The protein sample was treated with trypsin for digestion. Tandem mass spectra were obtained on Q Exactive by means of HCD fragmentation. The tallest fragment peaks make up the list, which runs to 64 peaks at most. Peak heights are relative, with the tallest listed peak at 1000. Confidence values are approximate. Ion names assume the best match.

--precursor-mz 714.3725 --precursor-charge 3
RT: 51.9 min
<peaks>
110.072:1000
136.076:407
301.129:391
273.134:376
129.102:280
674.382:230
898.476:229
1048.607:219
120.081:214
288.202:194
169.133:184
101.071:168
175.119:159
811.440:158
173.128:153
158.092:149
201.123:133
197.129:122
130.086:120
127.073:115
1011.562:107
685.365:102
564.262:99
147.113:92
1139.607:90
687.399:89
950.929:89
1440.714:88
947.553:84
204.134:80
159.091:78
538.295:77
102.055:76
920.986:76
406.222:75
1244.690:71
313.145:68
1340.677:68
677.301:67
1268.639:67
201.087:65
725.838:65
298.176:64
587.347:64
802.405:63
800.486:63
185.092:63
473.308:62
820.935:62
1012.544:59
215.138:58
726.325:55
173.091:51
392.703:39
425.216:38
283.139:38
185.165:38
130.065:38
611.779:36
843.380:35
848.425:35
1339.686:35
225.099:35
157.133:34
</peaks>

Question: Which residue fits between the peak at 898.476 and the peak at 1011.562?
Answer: Difference 113.086, in line with leucine or isoleucine (L/I) (residue mass 113.084).

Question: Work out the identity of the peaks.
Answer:
175.119: y1 +R
288.202: y2 +L
587.347: y5 +VAE
674.382: y6 +S
811.440: y7 +H
406.222: y7^2
898.476: y8 +S
1011.562: y9 +L
1139.607: y10 +Q
1268.639: y11 +E
1339.686: y12 +A
820.935: y15^2 +SLT
920.986: y17^2 +SL
301.129: b2 +HY
802.405: b7
158.092: y1-NH3
392.703: b7-H2O^2
725.838: b13-NH3^2
273.134: a2
173.091: internal TA
173.128: internal SL-CO
197.129: internal LT-H2O
201.087: internal AE
201.123: internal SL
215.138: internal LT
225.099: internal SH
425.216: internal LSHS
101.071: immonium Q
102.055: immonium E
110.072: immonium H
136.076: immonium Y

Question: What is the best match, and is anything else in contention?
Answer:
* HYSLSLTAEQLSHSVAELR, 0.99

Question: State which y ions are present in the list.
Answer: y1, y2, y5, y6, y7, y8, y9, y10, y11, y12, y15 and y17.

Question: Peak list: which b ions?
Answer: b2 and b7.

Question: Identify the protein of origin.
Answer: Genetic suppressor element 1 (GSE1, Q14687), residues 1158 to 1176.